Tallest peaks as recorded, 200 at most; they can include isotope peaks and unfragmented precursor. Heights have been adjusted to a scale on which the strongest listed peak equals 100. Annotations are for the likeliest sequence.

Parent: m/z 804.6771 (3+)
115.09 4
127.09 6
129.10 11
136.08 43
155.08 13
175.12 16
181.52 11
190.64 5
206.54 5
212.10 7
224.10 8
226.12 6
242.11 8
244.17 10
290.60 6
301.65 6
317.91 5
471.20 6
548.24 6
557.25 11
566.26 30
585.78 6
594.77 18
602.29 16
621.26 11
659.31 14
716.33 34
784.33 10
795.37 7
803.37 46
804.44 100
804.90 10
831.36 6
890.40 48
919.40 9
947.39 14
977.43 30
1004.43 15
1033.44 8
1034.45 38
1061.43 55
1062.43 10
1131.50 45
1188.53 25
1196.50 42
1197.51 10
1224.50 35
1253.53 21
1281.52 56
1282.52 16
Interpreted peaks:
m/z 175.12: y1
m/z 602.29: y5
m/z 301.65: y5++
m/z 659.31: y6
m/z 716.33: y7
m/z 890.40: y9
m/z 977.43: y10
m/z 1034.45: y11
m/z 1131.50: y12
m/z 566.26: y12++
m/z 1188.53: y13
m/z 594.77: y13++
m/z 621.26: b5
m/z 784.33: b6
m/z 947.39: b7
m/z 1061.43: b9
m/z 1224.50: b10
m/z 1281.52: b11
m/z 557.25: y12-H2O++
m/z 919.40: a7
m/z 1033.44: a9
m/z 1196.50: a10
m/z 1253.53: a11
m/z 127.09: int(GP-CO)
m/z 155.08: int(GP)
m/z 212.10: int(GPG)
m/z 224.10: int(PGS-H2O)
m/z 226.12: int(PQ)
m/z 242.11: int(PGS)
m/z 136.08: imm Y
m/z 1062.43: b9 isotope
m/z 1197.51: a10 isotope
m/z 1282.52: b11 isotope
Proposed sequence: EYRGDYYGGYGPGSSSGGPQSDR
Confidence in the match: confident
Close rivals: none
Elemental formula: C102H142N30O39
Share of listed intensity explained: 73%
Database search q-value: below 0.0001
Source protein: Splicing factor U2AF family SnRNP auxilary factor large subunit, RRM domain-containing protein (TGME49_319850, A0A125YLN8)
Protein's organism: Toxoplasma gondii
Precursor neutral mass: 2411.009 Da
Residues whose order the peaks leave open: E1-D5, P19-D22

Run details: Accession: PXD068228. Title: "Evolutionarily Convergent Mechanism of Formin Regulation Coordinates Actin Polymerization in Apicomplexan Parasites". The sample derives from Toxoplasma gondii ME49. Recorded for this sample: strain: ME49; extract: in-gel tryptic digest. Peptides were generated by digestion with trypsin. Measured on Orbitrap Eclipse.